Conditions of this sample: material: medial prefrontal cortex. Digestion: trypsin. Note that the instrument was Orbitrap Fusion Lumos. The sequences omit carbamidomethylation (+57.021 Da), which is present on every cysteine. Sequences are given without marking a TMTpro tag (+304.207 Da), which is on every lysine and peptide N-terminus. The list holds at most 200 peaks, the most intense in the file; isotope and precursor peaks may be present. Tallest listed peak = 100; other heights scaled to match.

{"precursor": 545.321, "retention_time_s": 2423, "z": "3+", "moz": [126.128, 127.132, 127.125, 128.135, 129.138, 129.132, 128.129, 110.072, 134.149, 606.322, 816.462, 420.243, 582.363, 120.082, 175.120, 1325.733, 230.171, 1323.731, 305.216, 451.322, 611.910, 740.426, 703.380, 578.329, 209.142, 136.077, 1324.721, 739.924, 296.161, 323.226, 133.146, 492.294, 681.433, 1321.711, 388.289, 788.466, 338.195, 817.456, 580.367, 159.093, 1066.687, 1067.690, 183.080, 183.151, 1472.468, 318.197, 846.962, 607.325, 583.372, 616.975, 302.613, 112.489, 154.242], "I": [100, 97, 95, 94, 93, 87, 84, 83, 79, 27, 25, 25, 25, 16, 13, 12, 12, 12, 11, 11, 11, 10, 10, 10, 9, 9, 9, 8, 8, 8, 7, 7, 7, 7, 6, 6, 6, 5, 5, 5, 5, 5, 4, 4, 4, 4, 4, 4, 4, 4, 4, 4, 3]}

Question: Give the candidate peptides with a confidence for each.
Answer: DWPLHVMK
Probability correct: 99%
Alternative assignments: none found

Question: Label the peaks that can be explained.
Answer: tag reporter at 126.128, tag reporter at 127.132, tag reporter at 127.125, tag reporter at 128.135, tag reporter at 129.138, tag reporter at 129.132, tag reporter at 128.129, immonium H at 110.072, tag reporter at 134.149, b2 at 606.322, b4 at 816.462, b1 at 420.243, y2 at 582.363, tag ion at 305.216, y1 at 451.322, b3 at 703.380, a2 at 578.329, tag reporter at 133.146, y3 at 681.433, a4 at 788.466, immonium W at 159.093, b2 iso1 at 607.325, y2 iso1 at 583.372

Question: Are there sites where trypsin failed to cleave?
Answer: No missed sites.

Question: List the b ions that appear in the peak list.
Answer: b1, b2, b3 and b4.